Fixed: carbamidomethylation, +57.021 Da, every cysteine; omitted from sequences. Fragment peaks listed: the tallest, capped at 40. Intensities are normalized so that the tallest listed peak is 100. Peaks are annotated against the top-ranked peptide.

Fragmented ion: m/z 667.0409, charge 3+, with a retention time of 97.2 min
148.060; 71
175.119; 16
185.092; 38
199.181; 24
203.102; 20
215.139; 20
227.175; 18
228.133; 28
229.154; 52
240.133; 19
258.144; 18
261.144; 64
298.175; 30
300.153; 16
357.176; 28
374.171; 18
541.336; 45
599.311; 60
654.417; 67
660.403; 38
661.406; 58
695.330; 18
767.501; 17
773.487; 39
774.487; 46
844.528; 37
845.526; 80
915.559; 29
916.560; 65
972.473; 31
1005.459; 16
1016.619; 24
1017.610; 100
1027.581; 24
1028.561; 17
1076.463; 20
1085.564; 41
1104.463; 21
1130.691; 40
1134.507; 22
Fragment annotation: 148.060 y1, 261.144 y2, 228.133 b2, 357.176 b3, 599.311 b5, 972.473 b8, 1085.564 b9, 300.153 int EGL, 374.171 int PFE
Assignment: INEKNPFEIKEGLLLIE
Probability: 90%
Theoretical neutral mass: 1998.1037 Da
Precursor error: -1.4 ppm
Intensity explained: 25%
Cleavages seen: 7 of 16
Protein: Peptide deformylase (def, Q8DWC2)
Taxon: Streptococcus mutans
Neutral mass: 1998.101 Da
Order not fixed by the main ion series: I1-N2, K4-N5, P6-E8, K10-L15
Likely co-fragmented peptide: TTLTAAITTVLAR (2+), giving 175.119 y1, 203.102 b2, 660.403 y6, 773.487 y7, 844.528 y8, 915.559 y9

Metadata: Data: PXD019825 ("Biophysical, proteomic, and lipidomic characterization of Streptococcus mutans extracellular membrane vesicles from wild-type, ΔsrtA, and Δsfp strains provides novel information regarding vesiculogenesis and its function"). The sample originates from Streptococcus mutans serotype C. The sample: material: cytoplasmic membrane; medium: Terleckyj defined medium; genotype: srtA deletion. The protease used was trypsin. Instrument: Q Exactive HF.